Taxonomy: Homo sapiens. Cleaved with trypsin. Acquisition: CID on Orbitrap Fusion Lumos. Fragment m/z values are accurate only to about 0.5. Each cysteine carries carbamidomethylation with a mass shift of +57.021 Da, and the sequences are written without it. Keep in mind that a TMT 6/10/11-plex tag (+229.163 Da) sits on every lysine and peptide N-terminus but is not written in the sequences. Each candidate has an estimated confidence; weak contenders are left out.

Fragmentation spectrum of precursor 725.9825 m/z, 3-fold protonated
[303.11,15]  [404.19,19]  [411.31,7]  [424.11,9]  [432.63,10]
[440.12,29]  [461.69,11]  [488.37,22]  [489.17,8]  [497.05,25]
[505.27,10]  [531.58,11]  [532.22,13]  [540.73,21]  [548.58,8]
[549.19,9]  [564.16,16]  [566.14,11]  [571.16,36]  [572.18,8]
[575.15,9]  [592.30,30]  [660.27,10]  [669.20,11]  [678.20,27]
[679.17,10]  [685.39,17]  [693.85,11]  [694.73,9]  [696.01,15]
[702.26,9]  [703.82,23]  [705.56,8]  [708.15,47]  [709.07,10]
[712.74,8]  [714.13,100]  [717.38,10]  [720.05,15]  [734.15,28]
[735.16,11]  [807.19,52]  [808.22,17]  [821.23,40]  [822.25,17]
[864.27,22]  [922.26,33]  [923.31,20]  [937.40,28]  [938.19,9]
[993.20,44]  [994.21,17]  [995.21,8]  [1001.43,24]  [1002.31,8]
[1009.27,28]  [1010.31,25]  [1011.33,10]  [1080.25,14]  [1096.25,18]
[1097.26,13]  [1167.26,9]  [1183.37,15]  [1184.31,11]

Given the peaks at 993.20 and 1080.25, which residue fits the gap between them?
Observed difference: 87.05. Matching residue: serine (S). Residue mass: 87.03.

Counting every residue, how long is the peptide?
17 residues in total.

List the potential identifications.
- SSCNEGESSSTSYMHQR (firm)

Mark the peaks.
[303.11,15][y2]  [404.19,19][b2 or b5++]  [411.31,7][y6++]  [424.11,9][none]  [432.63,10][none]
[440.12,29][y3]  [461.69,11][y7++]  [488.37,22][none]  [489.17,8][none]  [497.05,25][none]
[505.27,10][y8++]  [531.58,11][b8-H2O++]  [532.22,13][none]  [540.73,21][b8++]  [548.58,8][y9++]
[549.19,9][none]  [564.16,16][b3]  [566.14,11][none]  [571.16,36][y4]  [572.18,8][y4 13C]
[575.15,9][b9-H2O++]  [592.30,30][y10++]  [660.27,10][none]  [669.20,11][b11-H2O++]  [678.20,27][b4]
[679.17,10][b4 13C]  [685.39,17][y12++]  [693.85,11][none]  [694.73,9][none]  [696.01,15][none]
[702.26,9][none]  [703.82,23][none]  [705.56,8][none]  [708.15,47][none]  [709.07,10][none]
[712.74,8][b12-H2O++]  [714.13,100][none]  [717.38,10][none]  [720.05,15][parent-H2O+++]  [734.15,28][y5]
[735.16,11][y5 13C]  [807.19,52][b5]  [808.22,17][b5 13C]  [821.23,40][y6]  [822.25,17][y6 13C]
[864.27,22][b6]  [922.26,33][y7]  [923.31,20][y7 13C]  [937.40,28][b15++]  [938.19,9][none]
[993.20,44][b7]  [994.21,17][b7 13C]  [995.21,8][none]  [1001.43,24][b16++]  [1002.31,8][none]
[1009.27,28][y8]  [1010.31,25][none]  [1011.33,10][none]  [1080.25,14][b8]  [1096.25,18][y9]
[1097.26,13][y9 13C]  [1167.26,9][b9]  [1183.37,15][y10]  [1184.31,11][y10 13C]

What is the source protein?
MAX gene-associated protein (MGA, Q8IWI9), residues 1311 to 1327.

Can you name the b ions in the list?
b3, b4, b5, b6, b7, b8, b9, b15 and b16.

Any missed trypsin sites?
The peptide contains none.

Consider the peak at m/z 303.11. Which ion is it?
The ion y2 gives the peak at m/z 303.11; it corresponds to the last 2 residues (QR), charge 1+.